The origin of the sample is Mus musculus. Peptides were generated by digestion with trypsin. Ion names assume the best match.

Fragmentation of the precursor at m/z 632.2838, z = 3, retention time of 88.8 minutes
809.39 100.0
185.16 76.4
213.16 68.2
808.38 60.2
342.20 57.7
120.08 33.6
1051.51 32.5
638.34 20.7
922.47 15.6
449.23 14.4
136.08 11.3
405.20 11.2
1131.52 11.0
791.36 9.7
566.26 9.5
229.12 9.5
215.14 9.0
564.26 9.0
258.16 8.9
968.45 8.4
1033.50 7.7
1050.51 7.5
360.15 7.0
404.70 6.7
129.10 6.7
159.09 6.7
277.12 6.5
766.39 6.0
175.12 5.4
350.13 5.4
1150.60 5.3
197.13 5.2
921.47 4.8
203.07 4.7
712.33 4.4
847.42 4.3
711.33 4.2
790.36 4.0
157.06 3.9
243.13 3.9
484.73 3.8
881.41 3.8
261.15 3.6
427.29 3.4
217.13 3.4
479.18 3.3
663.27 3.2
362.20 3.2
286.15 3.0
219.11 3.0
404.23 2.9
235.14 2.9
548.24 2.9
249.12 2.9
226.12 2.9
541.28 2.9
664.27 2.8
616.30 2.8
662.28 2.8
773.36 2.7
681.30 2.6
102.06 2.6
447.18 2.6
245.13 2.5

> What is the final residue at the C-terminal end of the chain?
R, arginine.

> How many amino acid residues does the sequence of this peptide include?
15 residues long.

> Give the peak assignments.
y(1) at 175.12; y(3) at 404.23; y(4) at 541.28; y(5) at 638.34; y(6) at 766.39; y(7) at 881.41; y(8) at 968.45; y(8)++ at 484.73; y(9) at 1131.52; y(9)++ at 566.26; y(12)++ at 773.36; b(2) at 203.07; b(3) at 350.13; b(4) at 479.18; y(2)-NH3 at 286.15; imm(E) at 102.06; imm(F) at 120.08; imm(Y) at 136.08; imm(W) at 159.09

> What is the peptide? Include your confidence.
SDFEWVYSDQPHTQR
Estimated confidence: 99%

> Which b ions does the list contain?
b2, b3 and b4.

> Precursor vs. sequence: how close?
Against the calculated m/z of 632.2833, the error is +0.7 ppm.

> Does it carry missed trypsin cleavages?
It has none.